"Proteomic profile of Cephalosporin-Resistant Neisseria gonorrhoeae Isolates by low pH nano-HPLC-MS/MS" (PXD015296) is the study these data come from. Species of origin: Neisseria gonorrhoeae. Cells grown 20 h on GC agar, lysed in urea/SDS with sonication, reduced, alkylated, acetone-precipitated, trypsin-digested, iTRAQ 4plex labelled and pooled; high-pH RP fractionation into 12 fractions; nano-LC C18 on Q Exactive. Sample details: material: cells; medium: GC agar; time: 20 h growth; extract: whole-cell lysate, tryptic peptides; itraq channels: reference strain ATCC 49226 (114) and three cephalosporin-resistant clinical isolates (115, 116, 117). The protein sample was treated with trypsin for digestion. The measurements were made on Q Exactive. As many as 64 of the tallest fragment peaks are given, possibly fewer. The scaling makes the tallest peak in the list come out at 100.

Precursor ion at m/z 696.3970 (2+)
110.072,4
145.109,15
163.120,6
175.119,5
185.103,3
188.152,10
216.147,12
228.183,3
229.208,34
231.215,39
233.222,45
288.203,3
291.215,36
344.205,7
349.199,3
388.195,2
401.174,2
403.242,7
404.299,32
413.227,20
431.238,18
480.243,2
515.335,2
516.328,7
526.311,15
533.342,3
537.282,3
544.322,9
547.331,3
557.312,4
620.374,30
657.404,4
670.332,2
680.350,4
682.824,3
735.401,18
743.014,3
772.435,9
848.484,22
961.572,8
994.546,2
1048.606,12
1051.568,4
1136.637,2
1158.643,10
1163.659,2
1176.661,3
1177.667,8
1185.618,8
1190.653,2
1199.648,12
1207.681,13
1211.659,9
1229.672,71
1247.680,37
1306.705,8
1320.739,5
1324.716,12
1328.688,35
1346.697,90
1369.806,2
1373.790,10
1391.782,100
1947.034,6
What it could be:
1. [iTRAQ4plex]-AQSIIDSELK[iTRAQ4plex] (90%)
Modifications: an iTRAQ 4-plex tag on the N-terminus and an iTRAQ 4-plex tag on K10
Elemental formula: C55[13C]6H106N14[15N]2O20
Mass error: -8.4 ppm
Cleavages seen: 9 of 9
From protein: DNA-directed RNA polymerase subunit beta (rpoB, Q5F5R5)
Position in protein: 972-981
Protein's organism: Neisseria gonorrhoeae
Order taken from the database: none
Matched peaks:
mz,ion
145.109,whole tag
188.152,a1
216.147,b1
291.215,y1
344.205,b2
403.242,a3
404.299,y2
413.227,b3-H2O
431.238,b3
515.335,y3-H2O
516.328,a4
526.311,b4-H2O
533.342,y3
544.322,b4
620.374,y4
657.404,b5
735.401,y5
772.435,b6
848.484,y6
961.572,y7
1048.606,y8
1158.643,y9-H2O
1176.661,y9